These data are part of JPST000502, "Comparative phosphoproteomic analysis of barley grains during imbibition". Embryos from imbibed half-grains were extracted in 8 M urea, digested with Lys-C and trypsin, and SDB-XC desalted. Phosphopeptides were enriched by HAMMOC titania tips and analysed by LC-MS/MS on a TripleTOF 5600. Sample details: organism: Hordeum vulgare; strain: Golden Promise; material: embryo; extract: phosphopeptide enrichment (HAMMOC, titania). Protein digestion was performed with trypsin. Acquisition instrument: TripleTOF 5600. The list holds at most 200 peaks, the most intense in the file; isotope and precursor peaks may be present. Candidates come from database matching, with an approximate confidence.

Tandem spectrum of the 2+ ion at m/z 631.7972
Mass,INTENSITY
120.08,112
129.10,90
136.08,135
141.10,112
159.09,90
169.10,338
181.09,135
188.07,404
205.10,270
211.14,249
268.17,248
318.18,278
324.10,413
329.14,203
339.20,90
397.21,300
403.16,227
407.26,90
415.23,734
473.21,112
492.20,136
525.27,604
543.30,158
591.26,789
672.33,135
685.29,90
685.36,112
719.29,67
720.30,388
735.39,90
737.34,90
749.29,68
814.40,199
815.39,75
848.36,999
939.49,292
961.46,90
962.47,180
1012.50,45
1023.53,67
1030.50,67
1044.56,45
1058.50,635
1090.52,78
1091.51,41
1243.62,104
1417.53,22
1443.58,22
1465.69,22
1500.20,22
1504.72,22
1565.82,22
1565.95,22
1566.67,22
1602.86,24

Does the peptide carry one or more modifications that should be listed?
Yes. What should be reported: carbamidomethylation on C2.

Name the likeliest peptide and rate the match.
YC(cam)PAVEQPLW [99%]

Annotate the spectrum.
848.36 b7; 591.26 b5; 415.23 y3; 1058.50 b9; 324.10 b2; 720.30 b6; 169.10 int(PA); 939.49 y8; 318.18 y2; 205.10 y1; 211.14 int(PL); 268.17 int(PAV); 543.30 y4; 492.20 b4; 136.08 imm(Y); 672.33 y5; 141.10 int(PA-CO); 159.09 imm(W); 339.20 int(QPL); 1030.50 a9